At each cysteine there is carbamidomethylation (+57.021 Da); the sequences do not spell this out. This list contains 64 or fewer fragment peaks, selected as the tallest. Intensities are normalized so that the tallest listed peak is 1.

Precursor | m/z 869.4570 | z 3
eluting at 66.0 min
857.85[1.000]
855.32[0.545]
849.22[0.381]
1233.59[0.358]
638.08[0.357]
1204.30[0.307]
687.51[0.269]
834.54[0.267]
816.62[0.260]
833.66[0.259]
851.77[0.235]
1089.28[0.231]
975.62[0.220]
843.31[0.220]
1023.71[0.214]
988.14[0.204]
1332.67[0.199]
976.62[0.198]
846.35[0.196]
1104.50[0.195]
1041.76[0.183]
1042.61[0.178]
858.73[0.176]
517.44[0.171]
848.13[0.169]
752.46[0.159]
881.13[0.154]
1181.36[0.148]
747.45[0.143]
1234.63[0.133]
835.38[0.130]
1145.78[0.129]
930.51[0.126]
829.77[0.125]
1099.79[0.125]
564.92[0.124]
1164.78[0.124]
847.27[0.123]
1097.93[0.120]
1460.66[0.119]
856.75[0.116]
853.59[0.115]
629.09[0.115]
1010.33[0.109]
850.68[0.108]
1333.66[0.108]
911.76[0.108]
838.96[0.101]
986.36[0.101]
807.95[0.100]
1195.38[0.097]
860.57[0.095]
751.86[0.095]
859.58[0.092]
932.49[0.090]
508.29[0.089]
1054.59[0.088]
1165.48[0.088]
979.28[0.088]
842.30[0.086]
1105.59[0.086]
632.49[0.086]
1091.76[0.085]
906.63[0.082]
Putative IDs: {"[Carbamyl]-RPIAQWHTLQVEEEVDAMLAVK": "more likely than not, 65%"}
Explained peaks:
b8++	517.44
y6+	632.49
b10++	638.08
b11++	687.51
y7+	747.45
b12++	751.86
b13++	816.62
y8+	846.35
y8+ M+1	847.27
b14++	881.13
y16++	906.63
b15++	930.51
b7+	932.49
y9+	975.62
b16++	988.14
b17++	1023.71
b18++	1089.28
y10+	1104.50
y10+ M+1	1105.59
b19++	1145.78
b20++	1181.36
y21++	1204.30
y11+	1233.59
y11+ M+1	1234.63
y12+	1332.67
y12+ M+1	1333.66
y13+	1460.66

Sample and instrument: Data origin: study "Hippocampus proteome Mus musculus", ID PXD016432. The material is from Mus musculus. Proteins were digested with trypsin. Instrument: Orbitrap Fusion ETD; fragmentation: CID. Fragments were measured at unit resolution, so match them within 0.5 m/z.